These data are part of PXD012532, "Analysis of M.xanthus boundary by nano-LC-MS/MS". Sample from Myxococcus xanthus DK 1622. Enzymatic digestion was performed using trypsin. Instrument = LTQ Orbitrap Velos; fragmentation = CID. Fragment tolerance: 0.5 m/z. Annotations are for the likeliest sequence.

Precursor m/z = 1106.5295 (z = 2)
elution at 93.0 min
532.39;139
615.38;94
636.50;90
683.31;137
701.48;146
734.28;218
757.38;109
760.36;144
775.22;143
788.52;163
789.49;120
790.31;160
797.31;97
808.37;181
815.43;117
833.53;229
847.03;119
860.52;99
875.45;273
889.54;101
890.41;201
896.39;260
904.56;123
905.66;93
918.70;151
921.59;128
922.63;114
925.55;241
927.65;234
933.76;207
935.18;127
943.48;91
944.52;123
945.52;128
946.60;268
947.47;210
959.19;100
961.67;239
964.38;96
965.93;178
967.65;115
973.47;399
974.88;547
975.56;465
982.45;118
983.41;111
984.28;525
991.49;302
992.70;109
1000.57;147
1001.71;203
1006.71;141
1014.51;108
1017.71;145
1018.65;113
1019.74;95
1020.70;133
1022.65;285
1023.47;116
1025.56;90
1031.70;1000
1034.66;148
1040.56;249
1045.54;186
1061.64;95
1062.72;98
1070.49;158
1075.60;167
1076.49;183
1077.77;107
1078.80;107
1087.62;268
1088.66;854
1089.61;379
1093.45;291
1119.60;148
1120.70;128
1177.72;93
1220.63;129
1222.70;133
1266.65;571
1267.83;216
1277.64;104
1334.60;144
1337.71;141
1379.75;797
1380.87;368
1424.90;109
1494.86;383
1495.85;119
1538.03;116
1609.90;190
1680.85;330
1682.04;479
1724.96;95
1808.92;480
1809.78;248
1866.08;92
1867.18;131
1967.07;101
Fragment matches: 532.39 -> y5, 833.53 -> y8 +DDA, 946.60 -> y9 +L, 1093.45 -> y10 +F, 1337.71 -> y12 +PF, 1724.96 -> y15 +YHS, 788.52 -> b7, 875.45 -> b8 +S, 1119.60 -> b10 +PF, 1266.65 -> b11 +F, 1379.75 -> b12 +L, 1494.86 -> b13 +D, 1609.90 -> b14 +D, 1680.85 -> b15 +A, 1808.92 -> b16 +Q, 1967.07 -> b18 +GT, 984.28 -> b18++, 815.43 -> y8-H2O, 1076.49 -> y10-NH3, 760.36 -> a7, 944.52 -> a9, 1120.70 -> b10 isotope, 1267.83 -> b11 isotope, 1380.87 -> b12 isotope, 1495.85 -> b13 isotope, 1809.78 -> b16 isotope
Likeliest peptide: VFIGAYHSPFFLDDAQGTLN
Est. probability: 0.99
Mods: none | Bonds covered: 11 of 19 | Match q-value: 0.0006 | Source protein: Lipoprotein (MXAN_7039, Q1CWS1) | Species: Myxococcus xanthus